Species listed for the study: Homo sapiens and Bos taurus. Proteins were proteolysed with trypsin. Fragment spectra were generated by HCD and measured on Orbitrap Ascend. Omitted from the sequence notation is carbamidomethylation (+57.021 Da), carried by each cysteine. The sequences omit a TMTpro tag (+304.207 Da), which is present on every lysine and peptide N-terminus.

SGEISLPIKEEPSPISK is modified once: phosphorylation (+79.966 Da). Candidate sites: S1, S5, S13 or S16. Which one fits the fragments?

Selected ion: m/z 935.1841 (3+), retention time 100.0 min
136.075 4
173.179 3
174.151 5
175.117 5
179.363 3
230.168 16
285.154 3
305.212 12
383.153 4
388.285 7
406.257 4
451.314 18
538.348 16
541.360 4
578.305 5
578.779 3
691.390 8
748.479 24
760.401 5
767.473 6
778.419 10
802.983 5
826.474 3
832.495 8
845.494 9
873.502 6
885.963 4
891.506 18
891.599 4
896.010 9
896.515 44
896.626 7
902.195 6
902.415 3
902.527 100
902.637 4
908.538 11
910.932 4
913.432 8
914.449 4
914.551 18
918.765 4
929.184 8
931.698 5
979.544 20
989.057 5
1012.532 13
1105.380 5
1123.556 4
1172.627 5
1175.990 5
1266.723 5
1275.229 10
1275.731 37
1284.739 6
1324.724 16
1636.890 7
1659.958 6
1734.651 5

SGEISLPIKEEPS[+79.9663]PISK, modified at S13. The evidence from y2 at 538.348 and y4 at 748.479 fits S13 and not S16. Checked against b6 at 891.506, b11++ at 896.515 and y6 at 1012.532: S13 fits, no fit for S5. Putting the modification on S13 matches b6 at 891.506, b11++ at 896.515 and y6 at 1012.532; putting it on S1 does not.

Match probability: 0.99
Labelled peaks: {"intact tag": 305.212, "y1": 451.314, "y2": 538.348, "b3": 578.305, "b4": 691.390, "y4": 748.479, "b9++": 767.473, "b5": 778.419, "b6-H2O": 873.502, "b6": 891.506, "b11++": 896.515, "precursor-H3PO4+++": 902.527, "y6-H3PO4": 914.551, "precursor-H2O+++": 929.184, "b13-H3PO4++": 979.544, "y6": 1012.532, "y7-H2O": 1123.556, "y8-H3PO4": 1172.627}